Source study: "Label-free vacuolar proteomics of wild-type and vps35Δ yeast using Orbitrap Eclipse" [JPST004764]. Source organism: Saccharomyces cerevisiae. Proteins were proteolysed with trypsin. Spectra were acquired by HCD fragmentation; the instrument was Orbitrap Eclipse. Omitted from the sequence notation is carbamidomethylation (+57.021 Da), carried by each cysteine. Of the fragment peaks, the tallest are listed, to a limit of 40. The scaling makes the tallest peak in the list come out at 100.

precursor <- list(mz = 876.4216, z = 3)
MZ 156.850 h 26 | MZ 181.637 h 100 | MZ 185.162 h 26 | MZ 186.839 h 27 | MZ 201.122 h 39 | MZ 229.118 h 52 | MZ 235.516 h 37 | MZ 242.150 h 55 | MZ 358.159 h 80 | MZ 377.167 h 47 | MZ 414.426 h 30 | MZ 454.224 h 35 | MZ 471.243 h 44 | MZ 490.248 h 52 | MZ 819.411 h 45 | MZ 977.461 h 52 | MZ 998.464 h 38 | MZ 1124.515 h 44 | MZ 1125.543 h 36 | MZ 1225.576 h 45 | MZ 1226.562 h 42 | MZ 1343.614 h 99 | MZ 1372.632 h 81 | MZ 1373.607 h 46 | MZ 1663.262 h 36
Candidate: VEEIMTPIENVFTM[Oxidation]SADTILDDK (90%)
PTMs: oxidation on M14
Chemical formula: C113H183N25O42S2
Calculated mass: 2626.2394 Da
Error: +1.4 ppm
Bond coverage: 10 of 22
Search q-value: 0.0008
Protein: Protein MAM3 (MAM3, Q12296)
Organism: Saccharomyces cerevisiae
Order not fixed by the main ion series: V1-E2, M5-V11, S15-A16, D17-I19, D21-K23
Peak assignments: {"201.122": "a2", "229.118": "b2", "358.159": "b3", "377.167": "y3", "471.243": "b4", "490.248": "y4", "819.411": "y7", "977.461": "y9", "1124.515": "y10", "1225.576": "y11", "1372.632": "y12"}